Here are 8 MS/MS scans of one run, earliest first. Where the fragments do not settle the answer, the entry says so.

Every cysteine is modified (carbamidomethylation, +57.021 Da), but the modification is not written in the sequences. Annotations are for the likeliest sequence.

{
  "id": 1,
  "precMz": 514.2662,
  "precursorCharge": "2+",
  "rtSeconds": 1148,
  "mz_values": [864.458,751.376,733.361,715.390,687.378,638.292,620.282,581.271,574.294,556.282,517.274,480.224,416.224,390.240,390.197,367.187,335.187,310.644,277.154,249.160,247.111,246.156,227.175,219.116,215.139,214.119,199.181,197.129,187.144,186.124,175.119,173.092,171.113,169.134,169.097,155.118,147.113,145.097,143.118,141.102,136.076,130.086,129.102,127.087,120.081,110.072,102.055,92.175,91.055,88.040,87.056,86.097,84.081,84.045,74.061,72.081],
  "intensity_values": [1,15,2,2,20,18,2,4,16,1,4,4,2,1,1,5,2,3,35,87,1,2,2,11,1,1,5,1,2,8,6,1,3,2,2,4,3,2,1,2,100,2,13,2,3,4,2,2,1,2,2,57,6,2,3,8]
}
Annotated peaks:
| m/z | ion |
|---|---|
| 175.119 | y1 |
| 246.156 | y2 |
| 480.224 | y4 |
| 581.271 | y5 |
| 638.292 | y6 |
| 751.376 | y7 |
| 864.458 | y8 |
| 277.154 | b2 |
| 390.240 | b3 |
| 416.224 | y4-CH4SO |
| 517.274 | y5-CH4SO |
| 574.294 | y6-CH4SO |
| 620.282 | y6-H2O |
| 310.644 | y6-H2O++ |
| 687.378 | y7-CH4SO |
| 733.361 | y7-H2O |
| 367.187 | y7-H2O++ |
| 249.160 | a2 |
| 143.118 | internal LG-CO |
| 171.113 | internal LG |
| 199.181 | internal LL-CO |
| 227.175 | internal LL |
| 74.061 | imm. T |
| 86.097 | imm. L/I |
| 136.076 | imm. Y |
Sequence: YLLGTSM(+15.99)AR [90%]
Formula: C44H74N12O14S | Order not shown by the fragments: S6-M7

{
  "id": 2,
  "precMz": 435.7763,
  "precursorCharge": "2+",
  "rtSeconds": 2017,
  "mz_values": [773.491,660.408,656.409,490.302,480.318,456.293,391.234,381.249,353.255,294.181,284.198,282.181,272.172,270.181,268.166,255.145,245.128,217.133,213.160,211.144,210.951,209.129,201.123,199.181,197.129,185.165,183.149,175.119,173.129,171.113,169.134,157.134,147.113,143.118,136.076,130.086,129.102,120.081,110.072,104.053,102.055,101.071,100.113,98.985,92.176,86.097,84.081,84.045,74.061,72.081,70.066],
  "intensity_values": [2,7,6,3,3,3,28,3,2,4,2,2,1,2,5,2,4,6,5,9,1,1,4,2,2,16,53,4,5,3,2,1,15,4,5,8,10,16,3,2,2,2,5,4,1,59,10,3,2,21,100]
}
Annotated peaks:
| m/z | ion |
|---|---|
| 147.113 | y1 |
| 294.181 | y2 |
| 391.234 | y3 |
| 490.302 | y4 |
| 660.408 | y6 |
| 773.491 | y7 |
| 211.144 | b2 |
| 268.166 | b3 |
| 381.249 | b4 |
| 480.318 | b5 |
| 129.102 | y1-H2O |
| 130.086 | y1-NH3 |
| 183.149 | a2 |
| 353.255 | a4 |
| 143.118 | internal IG-CO |
| 169.134 | internal VP-CO |
| 171.113 | internal IG |
| 185.165 | internal IV-CO |
| 197.129 | internal VP |
| 213.160 | internal IV |
| 217.133 | internal PF-CO |
| 245.128 | internal PF |
| 270.181 | internal GIV |
| 284.198 | internal IGI |
| 70.066 | imm. P |
| 72.081 | imm. V |
| 84.081 | imm. K-NH3 |
| 86.097 | imm. L/I |
| 120.081 | imm. F |
Sequence: PIGIVPFK [90%]
Formula: C44H71N9O9 | Order not shown by the fragments: none

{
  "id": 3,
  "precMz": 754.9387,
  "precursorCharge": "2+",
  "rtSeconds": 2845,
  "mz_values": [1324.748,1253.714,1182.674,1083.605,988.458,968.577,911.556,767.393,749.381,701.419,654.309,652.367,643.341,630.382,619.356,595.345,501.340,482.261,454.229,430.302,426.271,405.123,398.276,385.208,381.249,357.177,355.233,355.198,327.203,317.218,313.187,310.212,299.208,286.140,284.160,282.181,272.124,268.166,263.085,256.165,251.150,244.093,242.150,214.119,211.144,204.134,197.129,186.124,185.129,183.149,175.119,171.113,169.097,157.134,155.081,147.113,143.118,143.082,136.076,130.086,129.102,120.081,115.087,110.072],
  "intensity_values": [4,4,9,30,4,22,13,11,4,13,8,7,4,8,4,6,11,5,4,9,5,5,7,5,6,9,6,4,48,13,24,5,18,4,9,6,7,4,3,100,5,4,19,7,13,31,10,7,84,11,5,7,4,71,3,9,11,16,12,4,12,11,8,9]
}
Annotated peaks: no ion series assigned
Sequence: unassigned

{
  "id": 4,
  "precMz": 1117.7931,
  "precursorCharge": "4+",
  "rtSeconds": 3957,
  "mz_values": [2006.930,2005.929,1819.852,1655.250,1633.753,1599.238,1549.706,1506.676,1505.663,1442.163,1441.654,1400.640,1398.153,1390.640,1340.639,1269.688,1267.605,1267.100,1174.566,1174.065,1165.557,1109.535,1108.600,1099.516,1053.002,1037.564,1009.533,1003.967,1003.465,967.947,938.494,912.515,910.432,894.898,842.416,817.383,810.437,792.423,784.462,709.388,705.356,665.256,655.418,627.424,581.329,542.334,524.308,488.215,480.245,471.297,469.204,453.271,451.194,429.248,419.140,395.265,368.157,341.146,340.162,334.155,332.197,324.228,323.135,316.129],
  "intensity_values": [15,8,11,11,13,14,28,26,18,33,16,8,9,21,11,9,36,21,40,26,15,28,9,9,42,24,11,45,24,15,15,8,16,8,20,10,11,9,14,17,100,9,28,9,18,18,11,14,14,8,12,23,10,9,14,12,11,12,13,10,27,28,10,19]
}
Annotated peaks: no ion series assigned
Sequence: unknown
Seems to contain ions of: FIAPLLEQQTQVSESDFWEIVADSVKDYQQEHPQFDAK (4+), giving b3 332.197, b4 429.248, y4 480.245, b5 542.334, b6 655.418, y6 705.356, b7 784.462, y7 842.416, b8 912.515, y9 1099.516, b11 1269.688, y11 1390.640, y12 1505.663, y13 1633.753, y15 1819.852, y17 2005.929

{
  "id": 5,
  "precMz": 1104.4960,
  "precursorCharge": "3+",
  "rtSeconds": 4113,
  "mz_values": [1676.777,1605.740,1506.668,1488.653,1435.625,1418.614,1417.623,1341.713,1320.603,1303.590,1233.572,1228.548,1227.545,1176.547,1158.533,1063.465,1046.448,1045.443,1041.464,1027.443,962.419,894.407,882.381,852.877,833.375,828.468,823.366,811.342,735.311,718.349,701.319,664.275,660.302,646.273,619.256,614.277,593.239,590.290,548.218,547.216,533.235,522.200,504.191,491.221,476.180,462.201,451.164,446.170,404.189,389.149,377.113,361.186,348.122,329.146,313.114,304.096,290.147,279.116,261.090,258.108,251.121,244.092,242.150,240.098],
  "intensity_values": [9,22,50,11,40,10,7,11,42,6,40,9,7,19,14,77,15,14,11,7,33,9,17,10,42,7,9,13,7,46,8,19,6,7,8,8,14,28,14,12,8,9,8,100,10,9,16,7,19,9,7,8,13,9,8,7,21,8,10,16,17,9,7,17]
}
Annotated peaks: no ion series assigned
Sequence: no reliable match

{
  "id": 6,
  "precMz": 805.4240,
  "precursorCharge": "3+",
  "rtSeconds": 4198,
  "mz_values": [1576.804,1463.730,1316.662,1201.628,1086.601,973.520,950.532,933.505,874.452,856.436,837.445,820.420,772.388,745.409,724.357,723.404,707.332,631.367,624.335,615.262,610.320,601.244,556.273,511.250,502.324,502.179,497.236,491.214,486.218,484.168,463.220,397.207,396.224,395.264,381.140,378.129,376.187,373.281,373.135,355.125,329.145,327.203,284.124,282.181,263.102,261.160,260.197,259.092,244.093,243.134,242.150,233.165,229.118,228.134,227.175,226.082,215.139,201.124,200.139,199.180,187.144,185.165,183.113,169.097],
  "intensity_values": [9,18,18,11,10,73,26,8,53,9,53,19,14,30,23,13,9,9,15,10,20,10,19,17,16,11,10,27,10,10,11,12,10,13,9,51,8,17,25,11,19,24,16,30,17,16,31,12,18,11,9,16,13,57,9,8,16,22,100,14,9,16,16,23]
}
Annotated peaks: no ion series assigned
Sequence: no peptide assigned

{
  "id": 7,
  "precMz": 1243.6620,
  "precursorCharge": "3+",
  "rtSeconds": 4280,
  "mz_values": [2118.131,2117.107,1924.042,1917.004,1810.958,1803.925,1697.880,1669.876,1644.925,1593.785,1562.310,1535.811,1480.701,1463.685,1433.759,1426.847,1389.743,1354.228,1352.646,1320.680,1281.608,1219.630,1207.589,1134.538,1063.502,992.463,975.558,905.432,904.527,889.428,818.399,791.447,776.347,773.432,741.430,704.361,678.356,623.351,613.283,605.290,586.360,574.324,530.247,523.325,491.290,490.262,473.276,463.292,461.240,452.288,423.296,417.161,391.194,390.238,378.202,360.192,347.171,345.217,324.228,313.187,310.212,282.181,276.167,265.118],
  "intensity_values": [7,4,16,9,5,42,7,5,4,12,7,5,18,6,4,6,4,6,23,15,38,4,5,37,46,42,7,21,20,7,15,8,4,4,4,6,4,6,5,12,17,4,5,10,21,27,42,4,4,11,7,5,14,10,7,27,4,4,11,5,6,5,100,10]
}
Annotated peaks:
| m/z | ion |
|---|---|
| 1562.310 | y28++ |
Sequence: LGAPPLGGVGCGIATAIVYWLM(+15.99)FVAM(+15.99)IIYTFVAPK [35%]; alternatively M(+15.99)SELLWNLASFIIALGILVAVHEYGHFWVARR as its M+1 isotope [10%]; alternatively other [55%]
More than one peptide fits the precursor and some of the fragments.

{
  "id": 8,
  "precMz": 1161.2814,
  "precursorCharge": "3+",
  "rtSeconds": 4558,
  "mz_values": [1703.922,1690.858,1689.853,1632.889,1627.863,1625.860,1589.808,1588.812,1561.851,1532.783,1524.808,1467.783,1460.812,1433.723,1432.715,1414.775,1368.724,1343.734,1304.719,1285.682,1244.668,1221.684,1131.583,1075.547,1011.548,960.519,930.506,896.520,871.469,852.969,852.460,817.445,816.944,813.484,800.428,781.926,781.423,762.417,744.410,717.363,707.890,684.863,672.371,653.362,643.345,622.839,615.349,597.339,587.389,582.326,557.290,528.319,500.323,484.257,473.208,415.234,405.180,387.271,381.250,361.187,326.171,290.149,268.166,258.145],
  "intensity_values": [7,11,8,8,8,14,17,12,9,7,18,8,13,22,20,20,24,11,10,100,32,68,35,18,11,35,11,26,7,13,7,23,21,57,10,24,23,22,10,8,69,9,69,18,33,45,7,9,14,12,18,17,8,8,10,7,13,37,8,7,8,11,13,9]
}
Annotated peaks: no ion series assigned
Sequence: no peptide assigned

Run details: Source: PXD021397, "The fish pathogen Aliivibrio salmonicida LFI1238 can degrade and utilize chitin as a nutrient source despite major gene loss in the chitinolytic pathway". In terms of species, the sample is from Aliivibrio salmonicida LFI1238. Recorded for this sample: strain: LFI1238; medium: minimal medium with 1% beta-chitin as sole carbon source; time: mid-exponential phase. Enzyme used for proteolysis: trypsin. Mass spectrometer Q Exactive, fragmentation HCD.